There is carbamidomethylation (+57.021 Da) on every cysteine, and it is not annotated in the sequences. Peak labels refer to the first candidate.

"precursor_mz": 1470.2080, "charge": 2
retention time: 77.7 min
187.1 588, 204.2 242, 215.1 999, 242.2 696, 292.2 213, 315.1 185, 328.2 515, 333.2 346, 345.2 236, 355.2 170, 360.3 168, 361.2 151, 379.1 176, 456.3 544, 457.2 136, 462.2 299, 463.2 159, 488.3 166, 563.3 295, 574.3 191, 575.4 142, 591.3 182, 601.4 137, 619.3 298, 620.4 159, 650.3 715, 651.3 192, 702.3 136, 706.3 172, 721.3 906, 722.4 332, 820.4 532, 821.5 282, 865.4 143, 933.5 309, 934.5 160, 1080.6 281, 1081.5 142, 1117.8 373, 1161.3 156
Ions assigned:
- 204.2: y(2)
- 333.2: y(3)
- 462.2: y(4)
- 563.3: y(5)
- 650.3: y(6)
- 721.3: y(7)
- 820.4: y(8)
- 933.5: y(9)
- 1080.6: y(10)
- 1117.8: y(20) 2+
- 1161.3: y(21) 2+
- 215.1: b(2)
- 328.2: b(3)
- 456.3: b(4)
- 619.3: b(5)
- 706.3: b(6)
- 315.1: y(3)-H2O
- 601.4: b(5)-H2O
- 187.1: a(2)
- 591.3: a(5)
- 457.2: b(4) M+1
- 620.4: b(5) M+1
- 651.3: y(6) M+1
- 722.4: y(7) M+1
- 821.5: y(8) M+1
- 934.5: y(9) M+1
- 1081.5: y(10) M+1
Top hit: TLLQYSPSSTNSQPW(+31.99)HFIVASTEEGK, 0.75

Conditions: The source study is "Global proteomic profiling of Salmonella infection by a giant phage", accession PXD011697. Conditions of this sample: organism: Salmonella enterica serovar Typhimurium; material: cells; medium: M9CA medium with glucose. Cleaved with trypsin. Spectra from Orbitrap Fusion Lumos. Fragments were measured at unit resolution, so match them within 0.5 m/z.